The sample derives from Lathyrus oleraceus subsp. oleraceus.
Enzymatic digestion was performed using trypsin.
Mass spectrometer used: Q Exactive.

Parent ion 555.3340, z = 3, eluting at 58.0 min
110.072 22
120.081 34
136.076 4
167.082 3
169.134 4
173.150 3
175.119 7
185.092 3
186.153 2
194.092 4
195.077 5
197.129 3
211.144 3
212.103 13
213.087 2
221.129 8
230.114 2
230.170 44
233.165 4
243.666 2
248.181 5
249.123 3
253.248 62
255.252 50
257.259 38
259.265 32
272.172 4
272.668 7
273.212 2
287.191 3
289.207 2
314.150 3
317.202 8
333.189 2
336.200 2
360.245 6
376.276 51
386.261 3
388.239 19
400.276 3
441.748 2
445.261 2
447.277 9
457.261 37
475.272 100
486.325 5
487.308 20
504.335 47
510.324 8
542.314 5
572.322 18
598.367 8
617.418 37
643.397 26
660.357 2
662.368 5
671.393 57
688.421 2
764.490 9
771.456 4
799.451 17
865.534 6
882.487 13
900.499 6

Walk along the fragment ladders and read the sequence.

The 3+ precursor at m/z 555.3340 corresponds to a neutral mass of 1662.980 Da.

The y ions, taken from the C-terminus, build up from water plus a proton (19.018):
y1 376.276: +357.258 = K(+229.16)
y2 504.335: +128.059 = Q
y3 617.418: +113.083 = L/I
y4 764.490: +147.072 = F
y5 865.534: +101.044 = T
The last y ion falls 798.45 short of MH+, which corresponds to a gap that this step does not resolve

The b series goes from the N-terminus, and its starting value is a proton (1.007):
b1 317.202: +316.195 = S with the terminal +229.16
b2 388.239: +71.037 = A
b3 475.272: +87.033 = S
b4 572.322: +97.050 = P
b5 671.393: +99.071 = V
b6 799.451: +128.058 = Q
b7 900.499: +101.048 = T

Match: [TMT6plex]-SASPVQTFLQK[TMT6plex], calculated mass 1662.971 Da. Telling L from I takes more than these masses.

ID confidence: near certain, 99%
Fragment ions: 376.276 [y1], 504.335 [y2], 617.418 [y3], 764.490 [y4], 865.534 [y5], 317.202 [b1], 388.239 [b2], 475.272 [b3], 572.322 [b4], 671.393 [b5], 799.451 [b6], 900.499 [b7], 486.325 [y2-H2O], 487.308 [y2-NH3], 457.261 [b3-H2O], 882.487 [b7-H2O], 289.207 [a1], 360.245 [a2], 447.277 [a3], 643.397 [a5], 771.456 [a6], 167.082 [internal-SP-H2O], 169.134 [internal-PV-CO], 185.092 [internal-SP], 197.129 [internal-PV], 212.103 [internal-QT-H2O], 221.129 [internal-TF-CO], 230.114 [internal-QT], 249.123 [internal-TF], 120.081 [immonium F], 230.170 [intact tag]